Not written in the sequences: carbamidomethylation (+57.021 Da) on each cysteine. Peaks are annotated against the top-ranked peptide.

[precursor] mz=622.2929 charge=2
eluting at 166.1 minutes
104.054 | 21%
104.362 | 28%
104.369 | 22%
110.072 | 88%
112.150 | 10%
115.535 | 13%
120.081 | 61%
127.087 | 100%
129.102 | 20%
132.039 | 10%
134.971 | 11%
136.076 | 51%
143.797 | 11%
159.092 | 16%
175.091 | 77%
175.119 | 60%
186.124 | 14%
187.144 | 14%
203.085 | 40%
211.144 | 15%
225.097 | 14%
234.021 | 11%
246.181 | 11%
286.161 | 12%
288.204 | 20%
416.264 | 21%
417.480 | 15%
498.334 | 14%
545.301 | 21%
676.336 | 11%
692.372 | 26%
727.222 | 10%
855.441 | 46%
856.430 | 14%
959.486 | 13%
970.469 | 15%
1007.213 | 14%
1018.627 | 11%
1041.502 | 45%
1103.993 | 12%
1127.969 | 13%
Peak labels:
mz,ion
175.119,y1
416.264,y4
545.301,y5
692.372,y6
855.441,y7
970.469,y8
1041.502,y9
203.085,b2
175.091,a2
104.054,Imm-M
120.081,Imm-F
136.076,Imm-Y
Plausible peptides:
1) AMADYFEAVAR [99%]
Chemical formula: C55H82N14O17S | Species: Bordetella bronchiseptica | Residues whose order the peaks leave open: A1-M2, A8-A10

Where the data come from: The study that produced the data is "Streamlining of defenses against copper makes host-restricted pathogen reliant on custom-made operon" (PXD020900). The sample under study is from Bordetella bronchiseptica. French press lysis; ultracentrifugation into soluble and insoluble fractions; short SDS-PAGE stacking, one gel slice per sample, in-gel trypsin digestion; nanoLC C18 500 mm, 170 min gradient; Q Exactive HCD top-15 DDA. Digestion was done with trypsin. Acquisition instrument: Q Exactive.